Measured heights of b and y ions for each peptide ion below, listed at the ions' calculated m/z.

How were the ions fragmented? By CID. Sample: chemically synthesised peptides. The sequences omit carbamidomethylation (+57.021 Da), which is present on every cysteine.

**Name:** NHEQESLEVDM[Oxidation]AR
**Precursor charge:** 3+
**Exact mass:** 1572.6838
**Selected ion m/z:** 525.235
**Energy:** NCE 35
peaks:
	175.1190 4 y(1)
	197.0994 1 y(3)^2+
	246.1561 13 y(2)
	252.1091 1 b(2)
	254.6128 3 y(4)^2+
	304.1471 32 y(5)^2+
	319.6301 1 b(5)^2+
	363.1461 11 b(6)^2+
	368.6683 15 y(6)^2+
	381.1517 2 b(3)
	393.1915 14 y(3)
	419.6881 37 b(7)^2+
	425.2104 16 y(7)^2+
	468.7264 6 y(8)^2+
	484.2094 85 b(8)^2+
	508.2184 100 y(4)
	509.2103 26 b(4)
	533.7437 18 b(9)^2+
	591.2571 15 b(10)^2+
	597.2770 1 y(10)^2+
	607.2868 100 y(5)
	638.2529 10 b(5)
	661.7983 1 y(11)^2+
	664.7748 17 b(11)^2+
	700.2933 24 b(12)^2+
	725.2849 23 b(6)
	730.3278 1 y(12)^2+
	736.3294 66 y(6)
	838.3690 26 b(7)
	849.4135 5 y(7)
	936.4455 1 y(8)
	967.4116 37 b(8)
	1065.4882 1 y(9)
	1066.4800 1 b(9)
	1181.5070 1 b(10)

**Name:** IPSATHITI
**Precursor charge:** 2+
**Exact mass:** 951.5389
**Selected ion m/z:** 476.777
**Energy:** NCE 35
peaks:
	211.1441 8 b(2)
	233.1496 16 y(2)
	242.1499 1 y(4)^2+
	298.1761 1 b(3)
	304.1635 1 b(6)^2+
	328.1923 1 y(6)^2+
	346.2336 5 y(3)
	360.7056 5 b(7)^2+
	369.2133 2 b(4)
	371.7083 2 y(7)^2+
	411.2294 42 b(8)^2+
	420.2347 100 y(8)^2+
	470.2609 1 b(5)
	483.2926 1 y(4)
	584.3402 2 y(5)
	607.3198 9 b(6)
	655.3774 2 y(6)
	720.4039 22 b(7)
	742.4094 17 y(7)
	821.4516 10 b(8)
	839.4622 11 y(8)

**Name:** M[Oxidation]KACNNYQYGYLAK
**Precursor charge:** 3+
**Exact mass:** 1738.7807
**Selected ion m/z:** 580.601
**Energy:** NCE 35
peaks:
	166.1206 1 y(3)^2+
	218.1499 5 y(2)
	254.1063 1 b(4)^2+
	276.1376 4 b(2)
	276.1630 4 y(5)^2+
	311.1278 3 b(5)^2+
	331.2340 6 y(3)
	347.1747 4 b(3)
	357.6947 7 y(6)^2+
	368.1493 13 b(6)^2+
	421.7240 12 y(7)^2+
	449.6809 62 b(7)^2+
	494.2973 8 y(4)
	503.2556 19 y(8)^2+
	507.2054 4 b(4)
	513.7102 61 b(8)^2+
	551.3188 55 y(5)
	560.2771 6 y(9)^2+
	595.2419 14 b(9)^2+
	617.2986 4 y(10)^2+
	621.2484 4 b(5)
	623.7526 5 b(10)^2+
	697.3139 11 y(11)^2+
	705.2843 4 b(11)^2+
	714.3821 100 y(6)
	732.8325 5 y(12)^2+
	735.2913 18 b(6)
	761.8263 27 b(12)^2+
	796.8799 2 y(13)^2+
	797.3448 13 b(13)^2+
	842.4407 90 y(7)
	898.3546 9 b(7)
	1005.5040 11 y(8)
	1026.4132 1 b(8)
	1119.5470 2 y(9)
	1246.4979 1 b(10)
	1393.6205 1 y(11)

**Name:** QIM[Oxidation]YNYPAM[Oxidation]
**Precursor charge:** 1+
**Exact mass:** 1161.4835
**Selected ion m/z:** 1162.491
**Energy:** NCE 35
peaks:
	334.1431 12 y(3)
	389.1853 2 b(3)
	497.2065 23 y(4)
	552.2487 5 b(4)
	611.2494 7 y(5)
	666.2916 7 b(5)
	774.3127 8 y(6)
	829.3549 100 b(6)
	921.3481 15 y(7)
	926.4077 2 b(7)
	997.4448 18 b(8)
	1034.4321 2 y(8)

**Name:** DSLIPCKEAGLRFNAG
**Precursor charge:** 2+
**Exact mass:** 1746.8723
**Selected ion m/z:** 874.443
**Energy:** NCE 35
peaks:
	261.1194 1 y(3)
	316.1503 8 b(3)
	403.2194 1 y(8)^2+
	408.1878 2 y(4)
	429.2344 7 b(4)
	472.2313 4 b(8)^2+
	526.2871 2 b(5)
	536.2606 2 b(10)^2+
	564.2889 7 y(5)
	611.8035 6 y(11)^2+
	660.3299 67 y(12)^2+
	677.3729 5 y(6)
	686.3178 19 b(6)
	716.8719 28 y(13)^2+
	734.3944 11 y(7)
	744.3874 6 b(13)^2+
	773.4139 11 y(14)^2+
	801.4089 17 b(14)^2+
	805.4315 17 y(8)
	814.4128 11 b(7)
	816.9299 49 y(15)^2+
	836.9274 45 b(15)^2+
	934.4741 16 y(9)
	943.4553 5 b(8)
	1014.4924 3 b(9)
	1062.5691 10 y(10)
	1071.5139 3 b(10)
	1184.5980 3 b(11)
	1222.5997 3 y(11)
	1319.6525 100 y(12)
	1340.6991 1 b(12)
	1432.7366 3 y(13)
	1487.7675 1 b(13)
	1601.8104 1 b(14)

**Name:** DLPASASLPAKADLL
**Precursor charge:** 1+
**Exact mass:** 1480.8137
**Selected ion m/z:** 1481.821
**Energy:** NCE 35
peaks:
	431.2500 1 y(4)
	484.2402 1 b(5)
	555.2773 1 b(6)
	559.3450 6 y(5)
	630.3821 2 y(6)
	642.3093 3 b(7)
	727.4349 100 y(7)
	755.3934 8 b(8)
	840.5189 11 y(8)
	852.4462 1 b(9)
	923.4833 2 b(10)
	927.5510 13 y(9)
	998.5881 6 y(10)
	1051.5782 1 b(11)
	1085.6201 14 y(11)
	1122.6154 49 b(12)
	1156.6572 3 y(12)
	1237.6423 64 b(13)
	1253.7100 64 y(13)
	1350.7263 51 b(14)
	1366.7941 94 y(14)